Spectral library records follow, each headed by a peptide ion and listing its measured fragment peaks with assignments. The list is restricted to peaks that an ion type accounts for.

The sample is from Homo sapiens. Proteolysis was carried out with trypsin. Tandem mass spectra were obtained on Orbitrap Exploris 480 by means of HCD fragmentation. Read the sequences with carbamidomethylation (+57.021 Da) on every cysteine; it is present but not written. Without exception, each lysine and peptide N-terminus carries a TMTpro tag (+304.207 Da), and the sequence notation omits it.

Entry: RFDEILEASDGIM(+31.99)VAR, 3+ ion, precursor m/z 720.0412
120.081 / 18.8 Imm-F, 158.092 / 6.3 y1-NH3, 175.119 / 40.3 y1
229.129 / 8.8 y2-NH3, 231.161 / 6.9 b1++, 243.133 / 7.0 int(EI)
305.214 / 20.4 whole tag, 334.142 / 10.0 int(GIM(+31.99)), 362.208 / 59.0 b3++
426.729 / 41.0 b4++, 483.271 / 18.8 b5++, 508.253 / 11.1 y4
539.813 / 15.5 b6++, 604.334 / 40.5 b7++, 639.853 / 15.1 b8++
678.359 / 100.0 y6, 706.384 / 10.0 b3-NH3, 714.039 / 8.1 prec-H2O+++
723.409 / 5.7 b3, 740.882 / 18.1 b10++, 769.393 / 28.4 b11++
793.385 / 19.2 y7, 825.937 / 7.7 b12++, 835.425 / 28.5 b4-NH3
852.451 / 11.7 b4, 880.417 / 44.2 y8, 907.450 / 9.0 b13++
948.509 / 15.3 b5-NH3, 951.454 / 52.7 y9, 965.541 / 7.4 b5
1062.486 / 7.4 y10-H2O, 1078.619 / 5.9 b6, 1080.497 / 37.0 y10
1193.581 / 27.3 y11, 1207.663 / 6.7 b7, 1306.667 / 12.8 y12
1435.707 / 20.1 y13
Confidence in the match: probable